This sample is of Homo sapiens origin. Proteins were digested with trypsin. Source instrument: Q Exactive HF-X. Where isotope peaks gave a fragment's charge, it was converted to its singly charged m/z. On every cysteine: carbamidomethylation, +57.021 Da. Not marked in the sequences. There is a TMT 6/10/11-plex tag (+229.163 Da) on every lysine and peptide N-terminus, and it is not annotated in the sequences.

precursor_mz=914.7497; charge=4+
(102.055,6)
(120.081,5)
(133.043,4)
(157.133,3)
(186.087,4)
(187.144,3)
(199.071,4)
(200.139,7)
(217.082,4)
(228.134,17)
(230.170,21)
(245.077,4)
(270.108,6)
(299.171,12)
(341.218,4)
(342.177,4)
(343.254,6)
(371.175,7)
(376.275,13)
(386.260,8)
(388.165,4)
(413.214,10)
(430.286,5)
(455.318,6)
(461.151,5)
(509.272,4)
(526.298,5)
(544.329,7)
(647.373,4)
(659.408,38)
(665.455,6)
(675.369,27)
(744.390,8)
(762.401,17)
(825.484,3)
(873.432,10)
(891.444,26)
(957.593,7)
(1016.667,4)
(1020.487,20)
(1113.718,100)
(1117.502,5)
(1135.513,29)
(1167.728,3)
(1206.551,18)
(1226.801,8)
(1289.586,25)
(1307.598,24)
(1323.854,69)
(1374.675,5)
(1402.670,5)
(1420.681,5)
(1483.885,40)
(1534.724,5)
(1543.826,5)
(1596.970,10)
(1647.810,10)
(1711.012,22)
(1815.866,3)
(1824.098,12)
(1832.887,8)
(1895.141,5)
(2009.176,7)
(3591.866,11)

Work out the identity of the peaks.
y5 (1113.718) | y7 (1323.854) | y8 (1483.885) | y3 (659.408) | b9 (1135.513) | b5 (675.369) | b7 (891.444) | b11-H2O (1289.586) | b11 (1307.598) | y10 (1711.012) | cleaved tag (230.170) | b8 (1020.487) | b10 (1206.551) | internal LN (228.134) | b6 (762.401) | y1 (376.275) | internal LNA (299.171) | y11 (1824.098) | y9 (1596.970) | b14 (1647.810) | b7-H2O (873.432) | internal NLNA (413.214) | y6 (1226.801) | b6-H2O (744.390) | b16 (1832.887) | y13 (2009.176) | internal LN-CO (200.139) | b4 (544.329) | internal LCP (371.175) | immonium E (102.055) | internal PLPK (665.455) | b1 (343.254) | internal PK (455.318) | b2 (430.286) | b12-H2O (1402.670) | y12 (1895.141) | b9-H2O (1117.502) | b12 (1420.681) | b13 (1534.724) | internal SEED (461.151) | internal NLC (388.165) | immonium C(cam) (133.043) | internal SE (217.082) | a5 (647.373) | internal ED (245.077) | internal LNL (341.218) | internal NA (186.087) | internal SE-H2O (199.071) | y4 (1016.667) | internal NLN (342.177) | b16-NH3 (1815.866)

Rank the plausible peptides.
LSGGMSEEDATLNLNAINLCPLPKPWK, 99%